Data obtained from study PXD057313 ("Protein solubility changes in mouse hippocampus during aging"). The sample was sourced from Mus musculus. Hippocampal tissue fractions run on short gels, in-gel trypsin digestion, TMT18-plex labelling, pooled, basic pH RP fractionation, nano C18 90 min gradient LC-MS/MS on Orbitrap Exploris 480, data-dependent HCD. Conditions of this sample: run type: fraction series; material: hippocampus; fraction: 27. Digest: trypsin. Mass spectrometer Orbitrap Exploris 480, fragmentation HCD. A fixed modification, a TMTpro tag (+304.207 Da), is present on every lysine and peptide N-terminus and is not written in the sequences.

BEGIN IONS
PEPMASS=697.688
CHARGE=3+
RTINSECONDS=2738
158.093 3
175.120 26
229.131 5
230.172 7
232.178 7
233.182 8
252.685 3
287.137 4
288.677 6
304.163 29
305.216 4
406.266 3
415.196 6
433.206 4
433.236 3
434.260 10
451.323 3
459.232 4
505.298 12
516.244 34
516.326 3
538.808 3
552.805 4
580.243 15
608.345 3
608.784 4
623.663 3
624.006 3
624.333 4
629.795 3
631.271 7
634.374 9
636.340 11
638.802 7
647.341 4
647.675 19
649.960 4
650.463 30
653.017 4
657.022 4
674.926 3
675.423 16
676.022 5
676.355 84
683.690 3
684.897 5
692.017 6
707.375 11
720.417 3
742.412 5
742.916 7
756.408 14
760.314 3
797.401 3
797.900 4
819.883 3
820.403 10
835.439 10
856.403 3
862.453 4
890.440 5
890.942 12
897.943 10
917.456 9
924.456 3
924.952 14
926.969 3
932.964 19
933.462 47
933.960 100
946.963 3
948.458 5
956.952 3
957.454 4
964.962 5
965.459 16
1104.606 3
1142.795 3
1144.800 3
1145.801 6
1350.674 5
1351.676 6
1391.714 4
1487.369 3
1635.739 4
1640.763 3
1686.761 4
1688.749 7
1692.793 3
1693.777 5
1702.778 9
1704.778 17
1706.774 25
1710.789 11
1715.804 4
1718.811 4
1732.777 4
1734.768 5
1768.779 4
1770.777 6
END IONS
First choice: EAMAQKEDM[Oxidation]EER
Assignment confidence: 99%
Lower-ranked matches: n/a
Calculated mass: 2090.0269 Da
Matched intensity: 35%
Backbone bonds with an ion: 10 of 11
Order not fixed by the main ion series: E7-D8
Fragment annotation: precursor-CH4SO(3+) at 676.36; y4-CH4SO at 516.24; y2 at 304.16; y1 at 175.12; y4 at 580.24; b8(2+) at 756.41; b2 at 505.30; b3 at 636.34; b4 at 707.38; b1 at 434.26; y11-H2O(2+) at 820.40; b5 at 835.44; b6(2+) at 634.37; y5-CH4SO at 631.27; y3-H2O at 415.20; precursor-NH3(3+) at 692.02; y2-NH3 at 287.14; y9-CH4SO at 1391.71; tag ion at 305.22; y3 at 433.21; y6-CH4SO at 760.31; a3 at 608.35; y1-NH3 at 158.09; y11-NH3 at 1640.76; a1 at 406.27